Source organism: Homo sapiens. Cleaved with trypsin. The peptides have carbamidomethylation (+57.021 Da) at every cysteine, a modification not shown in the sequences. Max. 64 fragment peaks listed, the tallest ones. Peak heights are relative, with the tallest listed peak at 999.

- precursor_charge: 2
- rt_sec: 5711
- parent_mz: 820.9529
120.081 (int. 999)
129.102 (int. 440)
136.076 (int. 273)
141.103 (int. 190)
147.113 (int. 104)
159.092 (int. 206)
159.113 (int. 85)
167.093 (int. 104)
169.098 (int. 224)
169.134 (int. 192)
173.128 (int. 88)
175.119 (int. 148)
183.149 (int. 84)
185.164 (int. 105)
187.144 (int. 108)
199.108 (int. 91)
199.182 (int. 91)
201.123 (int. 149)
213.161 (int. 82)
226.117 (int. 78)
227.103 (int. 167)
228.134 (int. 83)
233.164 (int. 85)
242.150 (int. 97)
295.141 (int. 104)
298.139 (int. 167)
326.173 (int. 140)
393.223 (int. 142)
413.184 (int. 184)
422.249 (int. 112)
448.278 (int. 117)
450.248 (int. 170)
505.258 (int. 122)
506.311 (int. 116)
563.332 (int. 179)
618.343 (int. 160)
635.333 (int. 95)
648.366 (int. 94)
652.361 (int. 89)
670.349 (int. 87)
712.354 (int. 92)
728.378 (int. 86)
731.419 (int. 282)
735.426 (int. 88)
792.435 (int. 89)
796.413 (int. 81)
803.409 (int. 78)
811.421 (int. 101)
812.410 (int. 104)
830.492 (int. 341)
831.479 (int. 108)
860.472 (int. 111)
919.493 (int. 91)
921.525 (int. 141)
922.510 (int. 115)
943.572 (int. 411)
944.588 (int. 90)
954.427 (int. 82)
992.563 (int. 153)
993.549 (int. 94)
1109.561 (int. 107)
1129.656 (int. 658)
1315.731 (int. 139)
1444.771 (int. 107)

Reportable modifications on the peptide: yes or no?
No modification to report.

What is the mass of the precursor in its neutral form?
1639.891 Da, from (m/z − 1.00728) × 2.

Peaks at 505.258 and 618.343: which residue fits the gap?
That is a gap of 113.085, so it matches leucine or isoleucine (L/I) (residue mass 113.084).

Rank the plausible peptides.
VPEWWLVILGCIR
Est. probability: 0.99
Not ruled out: none close

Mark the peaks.
159.092 is immonium W, 169.134 is a2, 175.119 is y1, 326.173 is b3, 413.184 is internal PEW, 505.258 is y4, 618.343 is y5, 731.419 is y6, 811.421 is b6, 830.492 is y7, 943.572 is y8, 1129.656 is y9, 1315.731 is y10, 1444.771 is y11

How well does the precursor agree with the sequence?
The calculated m/z comes out at 820.9527, for an error of +0.2 ppm.

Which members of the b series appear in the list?
b3 and b6.

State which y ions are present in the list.
y1, y4, y5, y6, y7, y8, y9, y10 and y11.